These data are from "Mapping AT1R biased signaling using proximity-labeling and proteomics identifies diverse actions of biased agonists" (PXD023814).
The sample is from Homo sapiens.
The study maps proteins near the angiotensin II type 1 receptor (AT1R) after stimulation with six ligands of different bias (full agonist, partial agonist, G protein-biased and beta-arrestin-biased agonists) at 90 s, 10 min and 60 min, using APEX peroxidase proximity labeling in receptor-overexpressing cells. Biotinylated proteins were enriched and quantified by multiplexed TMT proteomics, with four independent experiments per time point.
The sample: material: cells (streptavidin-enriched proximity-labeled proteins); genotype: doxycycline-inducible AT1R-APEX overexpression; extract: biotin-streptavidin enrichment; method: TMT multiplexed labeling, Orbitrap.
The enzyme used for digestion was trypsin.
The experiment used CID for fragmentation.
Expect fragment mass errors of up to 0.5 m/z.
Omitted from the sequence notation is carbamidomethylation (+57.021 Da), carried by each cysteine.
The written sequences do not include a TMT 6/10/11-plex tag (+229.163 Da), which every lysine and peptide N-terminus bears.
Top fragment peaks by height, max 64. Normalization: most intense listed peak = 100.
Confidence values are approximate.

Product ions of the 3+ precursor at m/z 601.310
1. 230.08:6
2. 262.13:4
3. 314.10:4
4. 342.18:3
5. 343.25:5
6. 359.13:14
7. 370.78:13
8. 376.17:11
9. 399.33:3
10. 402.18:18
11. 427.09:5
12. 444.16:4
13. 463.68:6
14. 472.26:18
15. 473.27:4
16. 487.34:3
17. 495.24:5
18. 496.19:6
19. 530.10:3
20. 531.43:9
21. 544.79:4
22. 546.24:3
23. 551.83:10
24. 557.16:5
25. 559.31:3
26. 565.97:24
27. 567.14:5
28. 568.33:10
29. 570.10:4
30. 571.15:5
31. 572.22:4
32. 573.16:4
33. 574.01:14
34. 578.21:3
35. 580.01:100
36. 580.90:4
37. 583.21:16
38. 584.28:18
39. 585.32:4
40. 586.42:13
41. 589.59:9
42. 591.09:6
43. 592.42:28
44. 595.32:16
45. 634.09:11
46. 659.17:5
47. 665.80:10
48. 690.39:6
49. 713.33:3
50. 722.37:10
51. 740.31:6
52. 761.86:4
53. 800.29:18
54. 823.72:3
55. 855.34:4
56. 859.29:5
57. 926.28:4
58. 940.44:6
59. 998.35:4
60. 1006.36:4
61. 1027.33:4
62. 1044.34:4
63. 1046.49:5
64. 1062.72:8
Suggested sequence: AVSM[Oxidation]LEADHMLPSR
Probability: 0.99
Close rivals: none found
PTMs: oxidation on M4
Elemental formula: C73[13C]4H129N20[15N]O24S2
Monoisotopic mass: 1800.9065 Da
Explained intensity: 19%
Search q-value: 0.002
From protein: Plakophilin-2 (PKP2, Q99959)
Order not shown by the fragments: A1-S3, M4-E6, H9-M10, S13-R14
Labelled peaks:
y2 262.13
y3 359.13
y6++ 370.78
y8++ 463.68
y4 472.26
y4 isotope 473.27
b3 487.34
precursor-H2O+++ 595.32
b10++ 665.80
b11++ or y6-H2O 722.37
y6 740.31
y7 855.34